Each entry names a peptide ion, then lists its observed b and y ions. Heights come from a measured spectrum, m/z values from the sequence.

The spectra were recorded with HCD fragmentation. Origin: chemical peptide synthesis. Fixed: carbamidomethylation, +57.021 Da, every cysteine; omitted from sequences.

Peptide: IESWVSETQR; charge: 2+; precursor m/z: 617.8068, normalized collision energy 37
  175.119;200 = y1
  243.134;539 = b2
  303.178;70 = y2
  330.166;150 = b3
  404.225;220 = y3
  516.245;20 = b4
  533.268;110 = y4
  620.300;999 = y5
  702.346;40 = b6
  719.368;789 = y6
  905.448;250 = y7
  992.480;859 = y8
  1121.522;180 = y9

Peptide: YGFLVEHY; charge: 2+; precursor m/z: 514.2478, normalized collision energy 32
  182.081;60 = y1
  221.092;450 = b2
  319.140;999 = y2
  368.160;230 = b3
  404.205;20 = y6^2+
  448.183;410 = y3
  481.245;20 = b4
  547.251;480 = y4
  660.335;460 = y5
  807.404;230 = y6
  846.414;50 = b7
  864.425;589 = y7

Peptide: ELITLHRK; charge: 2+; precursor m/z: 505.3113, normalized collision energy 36
  147.113;20 = y1
  243.134;380 = b2
  277.182;50 = y4^2+
  303.214;120 = y2
  327.706;130 = y5^2+
  356.218;10 = b3
  384.248;130 = y6^2+
  432.259;10 = b7^2+
  440.273;390 = y3
  440.790;10 = y7^2+
  457.266;20 = b4
  553.357;340 = y4
  654.405;999 = y5
  767.489;470 = y6
  880.573;20 = y7

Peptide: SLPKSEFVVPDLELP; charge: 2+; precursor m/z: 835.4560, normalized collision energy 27
  116.071;250 = y1
  201.123;40 = b2
  229.155;280 = y2
  298.176;50 = b3
  444.745;20 = b8^2+
  494.279;50 = b9^2+
  542.805;20 = b10^2+
  600.319;50 = b11^2+
  642.346;20 = b6
  656.861;90 = b12^2+
  683.361;190 = y6
  721.382;160 = b13^2+
  735.398;40 = y13^2+
  777.924;60 = b14^2+
  782.429;50 = y7
  789.414;30 = b7
  888.483;180 = b8
  987.551;999 = b9
  1199.631;100 = b11
  1312.715;40 = b12
  1441.757;190 = b13
  1554.841;70 = b14